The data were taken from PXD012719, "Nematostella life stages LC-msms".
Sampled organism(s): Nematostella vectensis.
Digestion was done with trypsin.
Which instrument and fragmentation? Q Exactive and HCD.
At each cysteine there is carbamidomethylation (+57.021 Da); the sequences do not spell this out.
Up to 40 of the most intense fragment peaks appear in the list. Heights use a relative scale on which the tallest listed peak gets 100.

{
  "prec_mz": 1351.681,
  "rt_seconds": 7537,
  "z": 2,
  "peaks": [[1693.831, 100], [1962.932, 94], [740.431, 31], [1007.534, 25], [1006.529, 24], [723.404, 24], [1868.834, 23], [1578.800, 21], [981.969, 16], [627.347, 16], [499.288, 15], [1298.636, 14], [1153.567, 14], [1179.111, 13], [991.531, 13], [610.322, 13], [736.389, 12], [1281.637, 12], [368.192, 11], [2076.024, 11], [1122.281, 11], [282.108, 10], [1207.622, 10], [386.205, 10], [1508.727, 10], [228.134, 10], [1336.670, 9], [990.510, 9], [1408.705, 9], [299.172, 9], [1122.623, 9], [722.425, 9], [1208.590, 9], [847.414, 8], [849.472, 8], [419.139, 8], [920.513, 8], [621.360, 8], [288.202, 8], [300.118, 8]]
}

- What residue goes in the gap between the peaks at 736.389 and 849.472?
  The gap equals 113.083 and corresponds to leucine or isoleucine (L/I), which has a residue mass of 113.084.

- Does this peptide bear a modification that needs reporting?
  No, nothing to report.

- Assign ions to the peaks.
  228.134 = b2, 299.172 = int(GIQ), 368.192 = b4-H2O, 386.205 = b4, 499.288 = b5, 610.322 = b6-NH3, 621.360 = y5, 627.347 = b6, 722.425 = b7-H2O, 723.404 = b7-NH3, 736.389 = y6, 740.431 = b7, 849.472 = y7, 920.513 = y8, 981.969 = y19^2, 1207.622 = y11, 1336.670 = y12, 1962.932 = y19, 2076.024 = y20

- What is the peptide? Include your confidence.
  NLTGIQLPNGGETAESEAAIDDFIVK
Confidence in the match: very high, 99%

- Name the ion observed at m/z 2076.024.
  m/z 2076.024 corresponds to y20, i.e. the last 20 residues (LPNGGETAESEAAIDDFIVK), charge 1+.